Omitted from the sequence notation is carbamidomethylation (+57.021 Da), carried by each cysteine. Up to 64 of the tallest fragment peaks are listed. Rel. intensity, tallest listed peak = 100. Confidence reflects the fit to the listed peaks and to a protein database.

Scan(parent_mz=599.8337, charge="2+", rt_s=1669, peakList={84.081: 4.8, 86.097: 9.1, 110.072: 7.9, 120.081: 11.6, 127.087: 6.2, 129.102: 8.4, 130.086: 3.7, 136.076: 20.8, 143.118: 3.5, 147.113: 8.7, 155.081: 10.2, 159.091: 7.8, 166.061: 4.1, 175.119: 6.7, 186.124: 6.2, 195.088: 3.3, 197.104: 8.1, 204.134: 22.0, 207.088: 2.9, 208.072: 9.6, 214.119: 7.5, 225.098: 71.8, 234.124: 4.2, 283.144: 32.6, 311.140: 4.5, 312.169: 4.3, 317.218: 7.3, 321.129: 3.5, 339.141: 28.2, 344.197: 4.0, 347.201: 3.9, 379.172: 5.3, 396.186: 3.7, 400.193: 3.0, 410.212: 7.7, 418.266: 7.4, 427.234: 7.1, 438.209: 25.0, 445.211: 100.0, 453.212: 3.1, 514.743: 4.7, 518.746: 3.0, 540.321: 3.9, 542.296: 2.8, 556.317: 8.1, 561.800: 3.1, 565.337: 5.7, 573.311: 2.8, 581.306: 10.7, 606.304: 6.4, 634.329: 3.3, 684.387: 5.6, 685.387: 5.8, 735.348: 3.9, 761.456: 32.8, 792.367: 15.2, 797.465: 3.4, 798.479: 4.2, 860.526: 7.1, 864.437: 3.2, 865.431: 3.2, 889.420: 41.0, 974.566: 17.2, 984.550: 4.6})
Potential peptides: {"SHNVPVFTIGK": 0.99}
Modified residues: none; Molecular formula: C55H87N15O15; Theoretical neutral mass: 1197.6506 Da; Error: +1.9 ppm; Intensity explained: 47%; From protein: Phosphoribosylformylglycinamidine synthase (PSYICH_LOCUS4758, A0A9P0CKA6); Residues: 685-695; Measured neutral mass: 1197.653 Da; Stretches of unproven order: P5-V6
Assigned peaks:
84.081 → immonium K-NH3
86.097 → immonium L/I
110.072 → immonium H
120.081 → immonium F
129.102 → y(1)-H2O
130.086 → y(1)-NH3
147.113 → y(1)
186.124 → y(2)-H2O
197.104 → a(2)
204.134 → y(2)
207.088 → b(2)-H2O
214.119 → int(NV)
225.098 → b(2)
317.218 → y(3)
321.129 → b(3)-H2O
339.141 → b(3)
344.197 → int(PVF)
410.212 → a(4)
418.266 → y(4)
438.209 → b(4)
556.317 → y(10)++
565.337 → y(5)
634.329 → b(6)
761.456 → y(7)
860.526 → y(8)
864.437 → b(8)-H2O
974.566 → y(9)
Apparently also in the isolation window: YFPGECVATR/2 at m/z 600.28, with y(1) 175.119, b(2) 311.140, y(3) 347.201, y(5) 606.304, y(6) 735.348, y(7) 792.367, y(8) 889.420

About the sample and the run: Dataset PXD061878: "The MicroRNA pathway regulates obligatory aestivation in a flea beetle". The analysed material came from Psylliodes chrysocephalus. Conditions of this sample: material: whole body, adult females (pool of 4). Proteins were proteolysed with trypsin. Peptides were fragmented with HCD and the spectra were recorded on Q Exactive.